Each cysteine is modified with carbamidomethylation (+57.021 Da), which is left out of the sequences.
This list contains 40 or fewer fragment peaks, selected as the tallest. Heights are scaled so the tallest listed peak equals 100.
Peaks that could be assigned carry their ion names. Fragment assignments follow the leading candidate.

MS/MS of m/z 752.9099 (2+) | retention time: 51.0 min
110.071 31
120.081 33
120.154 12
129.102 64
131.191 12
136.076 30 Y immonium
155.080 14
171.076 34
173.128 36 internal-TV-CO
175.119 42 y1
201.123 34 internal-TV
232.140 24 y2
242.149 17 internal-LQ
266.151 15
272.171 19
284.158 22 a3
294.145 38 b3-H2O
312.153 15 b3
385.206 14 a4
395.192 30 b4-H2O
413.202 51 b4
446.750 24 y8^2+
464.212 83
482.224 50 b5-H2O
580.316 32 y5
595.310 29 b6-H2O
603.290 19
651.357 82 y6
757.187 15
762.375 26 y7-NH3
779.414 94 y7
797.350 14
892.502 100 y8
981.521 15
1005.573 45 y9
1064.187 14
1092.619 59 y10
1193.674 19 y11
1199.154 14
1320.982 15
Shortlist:
1) (-17.03)-QTVTSLLQAGYKGR (99%)
Modified residues: cyclisation to pyroglutamate on the N-terminus | Chemical formula: C66H109N19O21 | Calculated monoisotopic mass: 1503.8045 Da | Precursor error: +0.5 ppm | Source protein: Prothrombin (F2, P18292)

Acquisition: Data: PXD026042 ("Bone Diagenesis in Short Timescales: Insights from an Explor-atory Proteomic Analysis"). Taxonomy: Rattus rattus. Exploratory bottom-up proteomics of rat limb bones to see how post-mortem conditions affect bone protein decay over short forensic timescales. Whole carcasses and excised fleshed limbs were exposed on a plastic surface, and defleshed bones were buried in soil. Samples were retrieved at intervals over 28 weeks, with 0-week controls. Conditions of this sample: material: limb bone; extract: acid-insoluble guanidine hydrochloride extract. Proteolytic enzyme: trypsin. Analysis was carried out on Q Exactive HF.